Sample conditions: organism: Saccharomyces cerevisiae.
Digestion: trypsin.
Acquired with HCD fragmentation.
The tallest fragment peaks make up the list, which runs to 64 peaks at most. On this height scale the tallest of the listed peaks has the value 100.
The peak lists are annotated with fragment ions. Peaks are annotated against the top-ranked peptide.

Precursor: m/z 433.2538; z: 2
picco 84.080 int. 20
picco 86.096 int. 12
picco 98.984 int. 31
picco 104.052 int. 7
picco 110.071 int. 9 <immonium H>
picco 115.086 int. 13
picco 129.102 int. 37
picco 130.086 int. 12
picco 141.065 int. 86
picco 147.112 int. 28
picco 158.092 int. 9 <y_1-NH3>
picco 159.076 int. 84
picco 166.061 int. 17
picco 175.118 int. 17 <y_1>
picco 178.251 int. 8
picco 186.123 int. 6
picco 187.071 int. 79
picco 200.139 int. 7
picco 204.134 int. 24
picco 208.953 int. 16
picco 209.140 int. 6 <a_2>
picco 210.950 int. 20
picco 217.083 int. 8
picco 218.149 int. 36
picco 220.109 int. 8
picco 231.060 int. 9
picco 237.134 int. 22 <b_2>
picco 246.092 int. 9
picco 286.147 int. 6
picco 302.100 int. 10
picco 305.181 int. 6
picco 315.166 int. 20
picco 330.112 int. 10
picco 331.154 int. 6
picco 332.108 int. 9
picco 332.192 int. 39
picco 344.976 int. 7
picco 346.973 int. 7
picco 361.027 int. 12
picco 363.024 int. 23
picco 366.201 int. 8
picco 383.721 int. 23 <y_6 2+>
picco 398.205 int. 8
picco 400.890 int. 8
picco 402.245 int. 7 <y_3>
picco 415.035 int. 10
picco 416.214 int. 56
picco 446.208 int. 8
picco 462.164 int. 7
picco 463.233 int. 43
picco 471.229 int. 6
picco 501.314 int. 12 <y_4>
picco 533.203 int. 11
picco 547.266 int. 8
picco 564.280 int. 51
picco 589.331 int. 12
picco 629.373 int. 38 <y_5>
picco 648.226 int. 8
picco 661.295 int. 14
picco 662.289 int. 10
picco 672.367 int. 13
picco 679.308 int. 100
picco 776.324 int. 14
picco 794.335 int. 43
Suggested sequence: VHQVVQR
Confidence: probable, 90%
Competing matches: nothing close
Formula: C37H64N14O10
Mass error: +0.1 ppm
Explained intensity: 11%
Measured neutral mass: 864.493 Da
Residues whose order the peaks leave open: V5-Q6
Apparently also in the isolation window: ADDTMNAK, charge 2, m/z 433.19; its peaks: 147.112 (y_1) | 187.071 (b_2) | 218.149 (y_2) | 302.100 (b_3) | 332.192 (y_3) | 463.233 (y_4) | 564.280 (y_5) | 648.226 (b_6) | 679.308 (y_6) | 794.335 (y_7)